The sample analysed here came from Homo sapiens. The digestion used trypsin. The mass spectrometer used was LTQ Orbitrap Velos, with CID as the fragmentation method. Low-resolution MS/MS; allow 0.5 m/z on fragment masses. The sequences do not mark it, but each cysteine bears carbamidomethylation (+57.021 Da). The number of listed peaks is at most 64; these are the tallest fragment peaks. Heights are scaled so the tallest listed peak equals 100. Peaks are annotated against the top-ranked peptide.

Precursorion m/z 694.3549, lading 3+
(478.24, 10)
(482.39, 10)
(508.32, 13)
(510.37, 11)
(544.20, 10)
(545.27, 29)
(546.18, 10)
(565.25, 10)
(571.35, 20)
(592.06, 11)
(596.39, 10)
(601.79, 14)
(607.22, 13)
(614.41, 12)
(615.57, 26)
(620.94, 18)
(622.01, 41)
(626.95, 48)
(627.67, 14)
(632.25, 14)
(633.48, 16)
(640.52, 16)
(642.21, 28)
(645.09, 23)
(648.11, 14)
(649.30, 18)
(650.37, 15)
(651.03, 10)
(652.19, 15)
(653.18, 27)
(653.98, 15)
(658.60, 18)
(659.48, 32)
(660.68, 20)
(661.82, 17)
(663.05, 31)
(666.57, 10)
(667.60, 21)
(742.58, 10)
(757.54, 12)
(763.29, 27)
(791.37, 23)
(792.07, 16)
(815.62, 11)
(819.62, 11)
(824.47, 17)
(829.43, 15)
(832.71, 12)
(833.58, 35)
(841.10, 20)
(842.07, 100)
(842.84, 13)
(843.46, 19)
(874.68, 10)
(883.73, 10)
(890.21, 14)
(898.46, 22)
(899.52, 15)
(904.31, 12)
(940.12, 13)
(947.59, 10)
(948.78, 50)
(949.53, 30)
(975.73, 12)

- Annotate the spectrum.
  * 571.35 = y10 2+
* 622.01 = y11 2+
* 626.95 = b12 2+
* 791.37 = y14 2+
* 829.43 = y7
* 842.07 = y15 2+
* 898.46 = y16 2+ or b17 2+
* 948.78 = y17 2+ or b18 2+

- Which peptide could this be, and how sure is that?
  1) IATITTTHTPSQQGTQETR[Label:13C(6)15N(4)] (95%)